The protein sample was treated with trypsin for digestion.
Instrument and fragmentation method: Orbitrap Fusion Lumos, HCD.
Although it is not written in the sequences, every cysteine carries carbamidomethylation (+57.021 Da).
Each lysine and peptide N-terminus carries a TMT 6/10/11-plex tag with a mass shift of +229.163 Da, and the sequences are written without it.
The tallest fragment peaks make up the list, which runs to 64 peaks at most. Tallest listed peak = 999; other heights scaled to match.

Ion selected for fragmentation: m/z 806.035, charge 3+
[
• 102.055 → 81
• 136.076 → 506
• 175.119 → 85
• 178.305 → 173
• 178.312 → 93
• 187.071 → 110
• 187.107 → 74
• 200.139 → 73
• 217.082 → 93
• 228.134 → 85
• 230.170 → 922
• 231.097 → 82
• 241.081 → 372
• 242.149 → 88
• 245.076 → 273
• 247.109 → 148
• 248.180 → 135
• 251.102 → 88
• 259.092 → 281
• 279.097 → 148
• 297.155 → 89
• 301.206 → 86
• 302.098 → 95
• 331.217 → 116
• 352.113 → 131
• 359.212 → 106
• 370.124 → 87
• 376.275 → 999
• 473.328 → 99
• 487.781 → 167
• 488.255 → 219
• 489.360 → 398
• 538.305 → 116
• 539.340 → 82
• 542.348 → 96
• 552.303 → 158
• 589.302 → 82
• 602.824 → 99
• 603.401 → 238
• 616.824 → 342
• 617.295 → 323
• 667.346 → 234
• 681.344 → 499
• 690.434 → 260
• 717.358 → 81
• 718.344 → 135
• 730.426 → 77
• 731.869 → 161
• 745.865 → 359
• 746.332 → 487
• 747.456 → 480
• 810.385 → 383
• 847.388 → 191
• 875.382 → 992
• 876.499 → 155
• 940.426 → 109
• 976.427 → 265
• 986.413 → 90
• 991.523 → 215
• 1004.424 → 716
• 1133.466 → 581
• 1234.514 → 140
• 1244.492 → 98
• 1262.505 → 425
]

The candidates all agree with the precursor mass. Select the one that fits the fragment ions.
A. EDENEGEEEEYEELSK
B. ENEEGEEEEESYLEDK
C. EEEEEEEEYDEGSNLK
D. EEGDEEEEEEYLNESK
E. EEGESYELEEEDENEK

C

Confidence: high, 99%
Interpreted peaks:
102.055 → immonium E
136.076 → immonium Y
187.071 → int EG
200.139 → int NL-CO
217.082 → int DE-CO
228.134 → int NL
230.170 → tag ion
231.097 → int EE-CO
241.081 → int EE-H2O
245.076 → int DE
251.102 → int YD-CO
259.092 → int EE
279.097 → int YD
302.098 → int DEG
331.217 → a1
359.212 → b1
376.275 → y1
488.255 → b2
489.360 → y2
589.302 → a3
603.401 → y3
617.295 → b3
690.434 → y4
718.344 → a4
730.426 → y5-NH3
746.332 → b4
747.456 → y5
847.388 → a5
875.382 → b5
876.499 → y6
976.427 → a6
986.413 → b6-H2O
991.523 → y7
1004.424 → b6
1133.466 → b7
1234.514 → a8
1244.492 → b8-H2O
1262.505 → b8